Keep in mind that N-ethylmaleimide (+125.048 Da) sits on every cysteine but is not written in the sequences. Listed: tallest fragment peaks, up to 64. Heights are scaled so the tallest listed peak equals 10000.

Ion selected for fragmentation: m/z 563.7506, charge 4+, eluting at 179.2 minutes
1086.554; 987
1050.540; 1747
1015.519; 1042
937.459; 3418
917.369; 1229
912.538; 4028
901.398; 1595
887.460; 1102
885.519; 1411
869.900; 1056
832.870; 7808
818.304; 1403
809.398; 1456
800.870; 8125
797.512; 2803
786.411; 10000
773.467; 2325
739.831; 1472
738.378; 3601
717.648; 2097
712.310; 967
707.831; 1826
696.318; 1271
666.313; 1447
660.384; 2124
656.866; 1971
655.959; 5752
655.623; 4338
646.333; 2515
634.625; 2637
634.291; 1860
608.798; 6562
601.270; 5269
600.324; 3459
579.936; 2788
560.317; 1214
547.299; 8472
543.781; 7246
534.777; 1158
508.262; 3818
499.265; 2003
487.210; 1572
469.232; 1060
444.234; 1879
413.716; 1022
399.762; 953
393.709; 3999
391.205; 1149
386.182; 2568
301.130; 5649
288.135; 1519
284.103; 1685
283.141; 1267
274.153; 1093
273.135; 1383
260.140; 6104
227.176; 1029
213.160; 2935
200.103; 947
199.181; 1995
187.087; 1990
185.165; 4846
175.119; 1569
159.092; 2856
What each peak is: 159.09 (immonium W); 175.12 (y1); 260.14 (a2); 288.14 (b2); 487.21 (internal WYH); 601.27 (y13^3+); 608.80 (y9^2+); 655.62 (y14^3+); 655.96 (y14^3+ 13C); 666.31 (y10^2+); 707.83 (y11-CH4SO^2+); 717.65 (y15^3+); 739.83 (y11^2+); 800.87 (y12-CH4SO^2+); 832.87 (y12^2+); 901.40 (y13^2+)
Ranked matches:
1. TWYHWM[+15.9949]DGIRDWCVSR | 95%
Molecular formula: C102H138N28O27S2
Theoretical neutral mass: 2250.9728 Da
Error: +0.2 ppm
Share of listed intensity explained: 34%
Cleavages seen: 8 of 15
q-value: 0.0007
Order taken from the database: G8-S15

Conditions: Source species: Drosophila melanogaster. Sample details: strain: S2R+; material: cells; genotype: control knockdown (lacZ dsRNA). Digestion was done with trypsin. Instrument = Q Exactive Plus; fragmentation = HCD.